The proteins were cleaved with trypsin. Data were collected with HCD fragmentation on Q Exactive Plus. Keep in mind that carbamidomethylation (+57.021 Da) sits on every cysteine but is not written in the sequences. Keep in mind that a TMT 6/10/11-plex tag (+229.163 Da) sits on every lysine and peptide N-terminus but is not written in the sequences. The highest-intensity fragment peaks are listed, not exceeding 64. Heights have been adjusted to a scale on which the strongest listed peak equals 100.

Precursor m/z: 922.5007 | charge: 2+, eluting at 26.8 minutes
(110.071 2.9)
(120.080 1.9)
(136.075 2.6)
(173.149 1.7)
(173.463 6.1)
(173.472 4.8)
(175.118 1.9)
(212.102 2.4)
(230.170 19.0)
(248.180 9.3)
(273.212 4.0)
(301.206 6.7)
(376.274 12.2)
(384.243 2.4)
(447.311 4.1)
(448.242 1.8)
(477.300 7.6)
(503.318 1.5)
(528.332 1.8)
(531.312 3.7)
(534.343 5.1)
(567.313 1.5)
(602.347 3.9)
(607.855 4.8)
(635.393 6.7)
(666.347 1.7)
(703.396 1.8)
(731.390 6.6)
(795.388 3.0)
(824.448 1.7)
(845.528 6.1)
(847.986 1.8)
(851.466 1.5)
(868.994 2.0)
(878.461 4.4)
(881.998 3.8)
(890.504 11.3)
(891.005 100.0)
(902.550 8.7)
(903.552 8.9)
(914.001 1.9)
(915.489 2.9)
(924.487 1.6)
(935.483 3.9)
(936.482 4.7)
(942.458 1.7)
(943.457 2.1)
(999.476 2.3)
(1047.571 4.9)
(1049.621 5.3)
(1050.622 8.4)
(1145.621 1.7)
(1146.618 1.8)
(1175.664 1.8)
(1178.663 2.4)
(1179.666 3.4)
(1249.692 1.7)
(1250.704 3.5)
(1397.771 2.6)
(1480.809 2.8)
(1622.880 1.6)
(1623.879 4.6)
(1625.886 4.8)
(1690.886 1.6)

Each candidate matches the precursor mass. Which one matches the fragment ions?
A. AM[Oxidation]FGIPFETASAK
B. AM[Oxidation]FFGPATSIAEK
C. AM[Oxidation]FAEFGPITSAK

Pick C, AM[Oxidation]FAEFGPITSAK. Matching b and y ions: 6 for A, 4 for B and 15 for C.

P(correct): 99%
Matched peaks:
y1	376.274
y2	447.311
y3	534.343
y4	635.393
y6	845.528
y7	902.550
y8	1049.621
y9	1178.663
y10	1249.692
b1	301.206
b2	448.242
b4	666.347
b5	795.388
b6	942.458
b7	999.476
b2-CH4SO	384.243
b3-CH4SO	531.312
b4-CH4SO	602.347
b5-CH4SO	731.390
b6-CH4SO	878.461
b7-CH4SO	935.483
b9-CH4SO	1145.621
a1	273.212
a3	567.313
p-CH4SO^2+	890.504
imm. F	120.080
intact tag	230.170
y7 isotope	903.552
b7-CH4SO isotope	936.482
b9-CH4SO isotope	1146.618
y9 isotope	1179.666